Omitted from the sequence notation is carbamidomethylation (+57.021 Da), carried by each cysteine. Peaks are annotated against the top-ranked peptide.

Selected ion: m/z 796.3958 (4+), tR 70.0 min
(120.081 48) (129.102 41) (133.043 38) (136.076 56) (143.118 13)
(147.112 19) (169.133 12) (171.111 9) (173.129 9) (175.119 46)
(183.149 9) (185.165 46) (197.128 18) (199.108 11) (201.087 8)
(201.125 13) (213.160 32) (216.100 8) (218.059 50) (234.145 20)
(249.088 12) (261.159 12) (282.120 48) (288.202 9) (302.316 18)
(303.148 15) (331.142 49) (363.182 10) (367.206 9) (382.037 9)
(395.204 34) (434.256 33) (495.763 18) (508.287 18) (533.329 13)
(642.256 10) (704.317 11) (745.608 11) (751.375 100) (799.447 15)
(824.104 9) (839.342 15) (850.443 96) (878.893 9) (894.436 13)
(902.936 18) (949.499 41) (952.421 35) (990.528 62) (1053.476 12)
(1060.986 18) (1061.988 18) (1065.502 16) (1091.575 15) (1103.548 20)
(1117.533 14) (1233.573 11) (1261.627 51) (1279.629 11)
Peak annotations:
120.08 F immonium
129.10 y1-H2O
136.08 Y immonium
143.12 int LG-CO
147.11 y1
171.11 int LG
185.17 int VL-CO
213.16 int VL
234.15 y2
282.12 b3
367.21 a4
395.20 b4
434.26 y4
508.29 b5
533.33 y5
751.38 b8
850.44 b9
894.44 y15-NH3²⁺
902.94 y15²⁺
949.50 b10
1060.99 y19²⁺
1117.53 y20²⁺
1261.63 y11-H2O
1279.63 y11
Sequences that fit:
* GSHLLGGEVVLGGSDPQHYQGNFHYVSISK, probability 90%
Modifications: none | Elemental formula: C142H212N40O44 | Calculated mass: 3181.5581 Da | Precursor error: -1.3 ppm | Backbone bonds with an ion: 13 of 29 | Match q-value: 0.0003 | Protein's organism: Mus musculus | Precursor neutral mass: 3181.554 Da | Order taken from the database: G1-H3, G6-E8, G12-D15, P16-Y19, Q20-Y25, S27-I28

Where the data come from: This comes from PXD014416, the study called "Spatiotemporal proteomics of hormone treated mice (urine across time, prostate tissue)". Sampled organism(s): Mus musculus. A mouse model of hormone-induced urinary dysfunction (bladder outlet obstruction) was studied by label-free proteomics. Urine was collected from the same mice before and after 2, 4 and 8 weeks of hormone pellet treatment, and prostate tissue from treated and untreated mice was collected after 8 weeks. Experimental condition: material: prostate; treatment: untreated; time: 8 weeks. Digestion: trypsin. Acquisition details: instrument Q Exactive, fragmentation HCD.